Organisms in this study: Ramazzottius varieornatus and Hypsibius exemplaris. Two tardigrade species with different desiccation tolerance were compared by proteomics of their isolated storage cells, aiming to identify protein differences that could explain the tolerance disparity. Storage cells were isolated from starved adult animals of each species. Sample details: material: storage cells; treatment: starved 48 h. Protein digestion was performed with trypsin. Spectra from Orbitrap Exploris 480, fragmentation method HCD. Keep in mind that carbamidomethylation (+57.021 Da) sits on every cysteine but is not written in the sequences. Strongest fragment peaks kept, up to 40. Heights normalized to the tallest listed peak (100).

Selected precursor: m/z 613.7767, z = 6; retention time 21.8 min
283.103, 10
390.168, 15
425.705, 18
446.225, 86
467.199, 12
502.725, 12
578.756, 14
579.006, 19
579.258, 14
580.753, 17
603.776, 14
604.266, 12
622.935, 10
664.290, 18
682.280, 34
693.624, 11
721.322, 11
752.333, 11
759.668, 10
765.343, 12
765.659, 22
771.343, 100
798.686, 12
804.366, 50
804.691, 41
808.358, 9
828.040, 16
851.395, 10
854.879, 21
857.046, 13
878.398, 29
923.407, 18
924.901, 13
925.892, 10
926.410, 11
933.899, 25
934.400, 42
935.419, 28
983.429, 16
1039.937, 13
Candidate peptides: {"DVAN[Deamidated]HSGPVGSSSAVGGNTHHGSADATHEHNKDPDSK": "80%", "anything else": "20%"}
Measured neutral mass: 3676.617 Da
Peak annotations:
446.225 → y4
603.776 → y10^2
854.879 → y16^2
923.407 → y17^2
752.333 → y21^3
771.343 → y22^3
804.366 → y23^3
828.040 → y24^3
857.046 → y25^3
682.280 → b7
390.168 → b8^2
878.398 → b9
935.419 → b10
983.429 → y18-NH3^2
502.725 → b11-H2O^2